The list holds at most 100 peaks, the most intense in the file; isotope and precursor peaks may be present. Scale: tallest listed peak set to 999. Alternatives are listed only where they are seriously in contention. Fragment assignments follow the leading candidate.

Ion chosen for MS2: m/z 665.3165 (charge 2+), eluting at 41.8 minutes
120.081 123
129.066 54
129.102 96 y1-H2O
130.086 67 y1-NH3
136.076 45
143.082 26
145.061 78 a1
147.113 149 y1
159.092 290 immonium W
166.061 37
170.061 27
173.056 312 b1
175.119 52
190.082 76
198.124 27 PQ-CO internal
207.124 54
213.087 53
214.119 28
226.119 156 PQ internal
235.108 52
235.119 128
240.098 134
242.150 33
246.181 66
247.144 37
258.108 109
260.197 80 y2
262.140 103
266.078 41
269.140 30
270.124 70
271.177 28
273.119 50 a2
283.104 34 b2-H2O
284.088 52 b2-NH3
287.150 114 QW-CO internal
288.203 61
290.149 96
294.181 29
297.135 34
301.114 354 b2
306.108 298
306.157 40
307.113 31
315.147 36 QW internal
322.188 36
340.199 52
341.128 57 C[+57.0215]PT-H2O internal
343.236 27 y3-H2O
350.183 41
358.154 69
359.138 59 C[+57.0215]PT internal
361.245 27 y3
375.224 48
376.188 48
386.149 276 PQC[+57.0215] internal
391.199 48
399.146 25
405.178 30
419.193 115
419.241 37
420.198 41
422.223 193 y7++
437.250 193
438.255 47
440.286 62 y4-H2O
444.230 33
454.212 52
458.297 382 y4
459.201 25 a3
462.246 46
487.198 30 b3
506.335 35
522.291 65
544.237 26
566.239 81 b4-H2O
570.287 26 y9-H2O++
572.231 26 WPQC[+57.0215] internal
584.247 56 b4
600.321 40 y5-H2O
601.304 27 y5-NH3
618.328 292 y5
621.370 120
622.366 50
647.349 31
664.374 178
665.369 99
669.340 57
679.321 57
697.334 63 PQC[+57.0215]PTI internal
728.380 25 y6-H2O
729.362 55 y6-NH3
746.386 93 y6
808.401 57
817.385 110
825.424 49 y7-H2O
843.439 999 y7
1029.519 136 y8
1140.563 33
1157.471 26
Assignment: [+43.0058]-EQWPQC[+57.0215]PTIK
Est. probability: 99%
PTMs: carbamylation on the N-terminus and carbamidomethylation on C6 | Calculated monoisotopic mass: 1328.6183 Da | Error: +0.1 ppm | Matched intensity: 56% | Backbone bonds with an ion: 9 of 9 | Protein's organism: Homo sapiens | Observed mass: 1328.618 Da

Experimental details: organism=Homo sapiens. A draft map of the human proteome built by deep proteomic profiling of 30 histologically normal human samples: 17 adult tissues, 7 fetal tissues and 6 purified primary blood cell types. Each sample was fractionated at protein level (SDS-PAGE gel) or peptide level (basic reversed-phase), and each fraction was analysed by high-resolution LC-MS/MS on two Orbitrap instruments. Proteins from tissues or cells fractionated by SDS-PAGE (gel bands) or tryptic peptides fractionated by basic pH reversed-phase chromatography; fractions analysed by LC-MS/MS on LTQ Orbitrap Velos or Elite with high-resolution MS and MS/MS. Conditions of this sample: clinical group: histologically normal; time: adult; material: monocytes; extract: basic reversed-phase peptide fractionation; method: basic reversed-phase fractionation, LTQ Orbitrap Elite; fraction: 17. Digestion was done with trypsin. Spectra were acquired by HCD fragmentation.